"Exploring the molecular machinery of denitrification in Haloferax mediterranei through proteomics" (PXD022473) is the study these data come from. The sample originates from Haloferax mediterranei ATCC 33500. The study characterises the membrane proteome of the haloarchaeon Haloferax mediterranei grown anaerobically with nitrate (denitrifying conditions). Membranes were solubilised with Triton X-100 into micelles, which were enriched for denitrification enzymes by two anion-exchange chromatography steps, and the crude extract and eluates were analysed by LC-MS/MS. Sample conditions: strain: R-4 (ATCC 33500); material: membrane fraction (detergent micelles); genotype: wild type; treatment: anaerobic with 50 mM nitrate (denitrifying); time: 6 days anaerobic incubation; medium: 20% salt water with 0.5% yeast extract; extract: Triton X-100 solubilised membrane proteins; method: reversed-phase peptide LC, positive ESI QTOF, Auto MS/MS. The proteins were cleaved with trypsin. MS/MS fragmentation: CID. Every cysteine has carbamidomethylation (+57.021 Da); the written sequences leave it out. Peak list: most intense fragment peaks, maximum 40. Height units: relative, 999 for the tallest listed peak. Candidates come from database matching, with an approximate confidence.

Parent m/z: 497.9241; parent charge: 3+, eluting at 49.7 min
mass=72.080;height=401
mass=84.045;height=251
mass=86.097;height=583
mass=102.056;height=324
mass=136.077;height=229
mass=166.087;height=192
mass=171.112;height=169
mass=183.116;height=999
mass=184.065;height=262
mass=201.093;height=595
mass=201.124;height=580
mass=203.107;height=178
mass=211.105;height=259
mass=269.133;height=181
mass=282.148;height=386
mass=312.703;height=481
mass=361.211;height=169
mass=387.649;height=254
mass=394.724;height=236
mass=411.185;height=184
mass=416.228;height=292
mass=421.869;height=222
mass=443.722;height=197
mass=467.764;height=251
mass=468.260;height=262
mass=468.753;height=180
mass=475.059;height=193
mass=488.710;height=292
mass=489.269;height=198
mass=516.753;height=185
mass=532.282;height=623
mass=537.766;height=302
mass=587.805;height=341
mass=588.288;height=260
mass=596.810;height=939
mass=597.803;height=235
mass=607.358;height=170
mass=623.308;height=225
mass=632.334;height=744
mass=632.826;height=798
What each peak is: 72.080 imm. V | 84.045 imm. E-H2O | 102.056 a1 | 136.077 imm. Y | 171.112 int. VA | 201.124 a2 | 211.105 b2-H2O | 282.148 b3-H2O | 312.703 y5(2+) | 411.185 b4-H2O | 467.764 y7(2+) | 532.282 y8(2+) | 587.805 y9-H2O(2+) | 588.288 y9-NH3(2+) | 596.810 y9(2+) | 607.358 y5-NH3 | 632.334 y10(2+)
Proposed peptide: EVAEEFYPRPVR (prob. 0.90)
PTMs: none; Chemical formula: C68H102N18O20; Calculated monoisotopic mass: 1490.7518 Da; Backbone bonds with an ion: 5 of 11; Source protein: Phosphoenolpyruvate synthase (pps1, I3R2P5); Location: 526-537; Residues whose order the peaks leave open: E1-V2, F6-Y7, P8-R12